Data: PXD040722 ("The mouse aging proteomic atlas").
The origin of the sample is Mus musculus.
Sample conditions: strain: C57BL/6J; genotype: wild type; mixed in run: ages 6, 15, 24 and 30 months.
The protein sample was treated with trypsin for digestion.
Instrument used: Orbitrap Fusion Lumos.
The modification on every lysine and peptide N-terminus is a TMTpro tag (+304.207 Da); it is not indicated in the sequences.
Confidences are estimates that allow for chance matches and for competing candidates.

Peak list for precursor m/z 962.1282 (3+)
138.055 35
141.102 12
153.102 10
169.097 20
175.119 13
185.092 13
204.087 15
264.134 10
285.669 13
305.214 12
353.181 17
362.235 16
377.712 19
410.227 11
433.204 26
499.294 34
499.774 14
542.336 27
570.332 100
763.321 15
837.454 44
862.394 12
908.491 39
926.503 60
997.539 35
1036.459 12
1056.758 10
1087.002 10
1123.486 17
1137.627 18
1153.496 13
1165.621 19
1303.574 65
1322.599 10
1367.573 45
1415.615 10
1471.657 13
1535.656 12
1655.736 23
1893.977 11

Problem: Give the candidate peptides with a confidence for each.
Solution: GHAPSTAAPAPSPAPM(ox)SSSVQSDEER
Certainty: confident

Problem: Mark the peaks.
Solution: [(175.12, "y1"), (433.20, "y3"), (763.32, "y6"), (862.39, "y7"), (1036.46, "y9"), (1123.49, "y10"), (1367.57, "y12"), (1535.66, "y14"), (362.24, "b1"), (499.29, "b2"), (570.33, "b3"), (285.67, "b3++"), (377.71, "b5++"), (926.50, "b7"), (997.54, "b8"), (1165.62, "b10"), (1303.57, "y12-CH4SO"), (1471.66, "y14-CH4SO"), (837.45, "b6-H2O"), (908.49, "b7-H2O"), (542.34, "a3"), (1137.63, "a10"), (141.10, "AP-CO internal"), (169.10, "AP internal"), (185.09, "PS internal"), (353.18, "PAPS internal"), (305.21, "intact tag")]

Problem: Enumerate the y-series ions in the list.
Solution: y1, y3, y6, y7, y9, y10, y12 and y14.

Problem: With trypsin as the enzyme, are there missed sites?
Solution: None.